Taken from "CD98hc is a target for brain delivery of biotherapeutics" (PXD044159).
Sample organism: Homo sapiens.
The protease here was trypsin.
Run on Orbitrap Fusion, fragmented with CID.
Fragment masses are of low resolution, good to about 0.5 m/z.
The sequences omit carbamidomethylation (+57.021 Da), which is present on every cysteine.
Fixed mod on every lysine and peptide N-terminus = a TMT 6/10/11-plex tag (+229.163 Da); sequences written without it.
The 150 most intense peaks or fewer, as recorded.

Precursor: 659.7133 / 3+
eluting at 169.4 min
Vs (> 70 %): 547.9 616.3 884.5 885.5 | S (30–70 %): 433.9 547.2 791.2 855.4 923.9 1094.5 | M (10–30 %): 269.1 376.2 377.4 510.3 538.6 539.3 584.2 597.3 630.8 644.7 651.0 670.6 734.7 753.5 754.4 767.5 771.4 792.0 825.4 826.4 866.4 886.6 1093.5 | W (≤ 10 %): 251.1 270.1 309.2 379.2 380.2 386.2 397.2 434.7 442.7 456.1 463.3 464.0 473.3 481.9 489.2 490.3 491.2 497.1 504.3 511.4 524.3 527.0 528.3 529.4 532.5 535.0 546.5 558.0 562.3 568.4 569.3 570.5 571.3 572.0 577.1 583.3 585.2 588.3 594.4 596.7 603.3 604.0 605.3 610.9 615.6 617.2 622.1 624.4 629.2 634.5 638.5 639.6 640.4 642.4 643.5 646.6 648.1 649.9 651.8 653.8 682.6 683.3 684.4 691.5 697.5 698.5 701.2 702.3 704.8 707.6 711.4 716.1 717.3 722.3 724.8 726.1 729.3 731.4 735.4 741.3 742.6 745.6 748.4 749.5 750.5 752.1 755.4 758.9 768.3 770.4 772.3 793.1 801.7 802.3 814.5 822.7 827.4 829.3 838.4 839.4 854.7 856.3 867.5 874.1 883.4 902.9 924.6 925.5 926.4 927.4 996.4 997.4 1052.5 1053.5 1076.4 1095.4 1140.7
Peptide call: VLELSIPASAEQIQHL
How sure: very strong, 99%
Matched intensity: 37% | Bond coverage: 12 of 15 | Protein: Laminin subunit beta-2 (LAMB2, P55268) | Residues: 1540-1555 | Protein's organism: Homo sapiens | Residues the ladder does not order: L2-S5
Peak identities: 269.1: y2 +HL | 397.2: y3 +Q | 510.3: y4 +I | 767.5: y6 +EQ | 838.4: y7 +A | 996.4: y9 +AS | 1093.5: y10 +P | 547.2: y10 2+ | 825.4: y15 2+ | 771.4: b5 | 884.5: b6 +I | 527.0: b8 2+ +PA | 570.5: b9 2+ +S | 670.6: b11 2+ +AE | 734.7: b12 2+ +Q | 791.2: b13 2+ +I | 855.4: b14 2+ +Q | 923.9: b15 2+ +H | 380.2: y3-NH3 | 753.5: b5-H2O | 866.4: b6-H2O | 638.5: y5 or y12-H2O 2+ | 511.4: y4 iso1 | 754.4: b5-H2O iso1 | 772.3: b5 iso1 | 839.4: y7 iso1 | 867.5: b6-H2O iso1